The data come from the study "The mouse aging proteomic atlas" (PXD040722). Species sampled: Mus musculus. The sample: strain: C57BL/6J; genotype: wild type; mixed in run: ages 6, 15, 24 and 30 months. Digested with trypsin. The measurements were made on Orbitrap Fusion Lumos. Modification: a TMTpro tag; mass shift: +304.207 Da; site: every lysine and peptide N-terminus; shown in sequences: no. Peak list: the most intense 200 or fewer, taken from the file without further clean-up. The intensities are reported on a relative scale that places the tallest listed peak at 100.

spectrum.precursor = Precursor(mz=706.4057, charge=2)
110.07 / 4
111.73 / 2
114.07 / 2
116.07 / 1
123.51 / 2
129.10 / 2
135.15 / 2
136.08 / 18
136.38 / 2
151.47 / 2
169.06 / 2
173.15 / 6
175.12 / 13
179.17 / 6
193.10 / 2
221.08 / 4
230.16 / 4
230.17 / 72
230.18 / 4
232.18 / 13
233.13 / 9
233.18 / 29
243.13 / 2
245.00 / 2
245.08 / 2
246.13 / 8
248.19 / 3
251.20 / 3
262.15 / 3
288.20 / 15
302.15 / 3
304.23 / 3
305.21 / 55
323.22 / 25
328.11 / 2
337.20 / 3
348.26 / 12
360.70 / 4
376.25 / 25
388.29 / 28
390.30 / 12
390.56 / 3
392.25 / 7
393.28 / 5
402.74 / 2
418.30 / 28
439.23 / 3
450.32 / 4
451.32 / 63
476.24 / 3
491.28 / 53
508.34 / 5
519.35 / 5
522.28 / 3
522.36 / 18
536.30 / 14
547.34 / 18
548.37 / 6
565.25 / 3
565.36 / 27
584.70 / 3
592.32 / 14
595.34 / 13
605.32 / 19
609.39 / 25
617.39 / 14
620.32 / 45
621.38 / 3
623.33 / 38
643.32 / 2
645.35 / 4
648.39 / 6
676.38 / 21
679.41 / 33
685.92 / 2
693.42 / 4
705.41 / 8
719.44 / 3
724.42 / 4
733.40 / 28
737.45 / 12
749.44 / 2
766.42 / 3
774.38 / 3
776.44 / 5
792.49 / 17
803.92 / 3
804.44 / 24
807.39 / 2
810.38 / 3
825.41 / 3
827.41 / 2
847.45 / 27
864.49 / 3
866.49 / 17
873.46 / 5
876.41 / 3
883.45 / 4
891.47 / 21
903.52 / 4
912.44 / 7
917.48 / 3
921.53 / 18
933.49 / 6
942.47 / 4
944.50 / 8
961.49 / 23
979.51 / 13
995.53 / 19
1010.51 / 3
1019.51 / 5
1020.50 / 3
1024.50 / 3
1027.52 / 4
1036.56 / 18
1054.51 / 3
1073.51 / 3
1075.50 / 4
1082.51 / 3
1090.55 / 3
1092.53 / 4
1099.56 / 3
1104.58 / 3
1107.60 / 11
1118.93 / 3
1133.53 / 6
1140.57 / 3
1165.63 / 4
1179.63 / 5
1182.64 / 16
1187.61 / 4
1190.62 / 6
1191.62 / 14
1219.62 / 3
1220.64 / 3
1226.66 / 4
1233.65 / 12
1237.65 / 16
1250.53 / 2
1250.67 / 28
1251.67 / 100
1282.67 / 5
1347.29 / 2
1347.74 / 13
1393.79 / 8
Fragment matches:
  451.32 y1+
  565.36 y2+
  679.41 y3+
  792.49 y4+
  921.53 y5+
  1036.56 y6+
  376.25 b1+
  491.28 b2+
  620.32 b3+
  733.40 b4+
  847.45 b5+
  961.49 b6+
  903.52 y5-H2O+
  348.26 a1+
  592.32 a3+
  705.41 a4+
  933.49 a6+
  305.21 tag ion
  135.15 tag reporter
Proposed peptide: ADELNNK - very high
PTMs: only the fixed ones
Precursor mass error: +0.3 ppm
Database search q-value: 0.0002
Protein: Spliceosome-associated protein CWC27 homolog (Cwc27, Q3TKY6)
Position in protein: 120-126
Organism: Mus musculus
Observed mass: 1410.797 Da